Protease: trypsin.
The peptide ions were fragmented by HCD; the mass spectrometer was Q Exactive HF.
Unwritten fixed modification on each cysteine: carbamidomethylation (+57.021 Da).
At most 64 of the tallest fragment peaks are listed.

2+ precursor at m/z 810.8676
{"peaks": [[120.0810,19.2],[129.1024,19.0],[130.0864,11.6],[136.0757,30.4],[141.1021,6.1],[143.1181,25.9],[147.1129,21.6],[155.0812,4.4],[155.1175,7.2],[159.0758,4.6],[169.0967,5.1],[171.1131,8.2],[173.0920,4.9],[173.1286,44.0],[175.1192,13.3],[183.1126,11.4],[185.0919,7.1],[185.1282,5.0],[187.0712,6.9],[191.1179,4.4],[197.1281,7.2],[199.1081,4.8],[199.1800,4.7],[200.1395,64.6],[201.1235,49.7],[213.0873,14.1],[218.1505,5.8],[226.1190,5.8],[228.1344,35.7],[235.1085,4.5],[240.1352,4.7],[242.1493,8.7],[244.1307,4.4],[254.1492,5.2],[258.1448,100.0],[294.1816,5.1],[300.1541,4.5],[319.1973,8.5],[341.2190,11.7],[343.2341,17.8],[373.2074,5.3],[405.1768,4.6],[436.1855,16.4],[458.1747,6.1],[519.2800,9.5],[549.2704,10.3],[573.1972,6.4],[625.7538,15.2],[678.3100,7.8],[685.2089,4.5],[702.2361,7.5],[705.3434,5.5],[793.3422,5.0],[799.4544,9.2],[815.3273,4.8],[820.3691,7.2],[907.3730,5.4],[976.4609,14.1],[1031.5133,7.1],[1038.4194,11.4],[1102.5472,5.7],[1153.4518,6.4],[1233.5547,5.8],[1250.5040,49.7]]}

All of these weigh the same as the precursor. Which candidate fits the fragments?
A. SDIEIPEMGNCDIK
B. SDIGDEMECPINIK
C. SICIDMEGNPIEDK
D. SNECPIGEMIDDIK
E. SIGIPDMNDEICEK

Option E. Series b and y, matched ions: 1 for A, 1 for B, 2 for C, 1 for D and 11 for E.

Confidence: 99%
Ion assignments: 129.10 = y1-H2O | 130.09 = y1-NH3 | 143.12 = internal IG-CO | 147.11 = y1 | 171.11 = internal IG | 173.13 = a2 | 183.11 = b2-H2O | 185.09 = internal PD-CO | 201.12 = b2 | 213.09 = internal PD | 240.14 = b3-H2O | 258.14 = b3 | 436.19 = y3 | 549.27 = y4 | 573.20 = internal PDMND | 625.75 = y10^2 | 678.31 = y5 | 702.24 = internal PDMNDE | 793.34 = y6 | 1038.42 = y8 | 1153.45 = y9 | 1250.50 = y10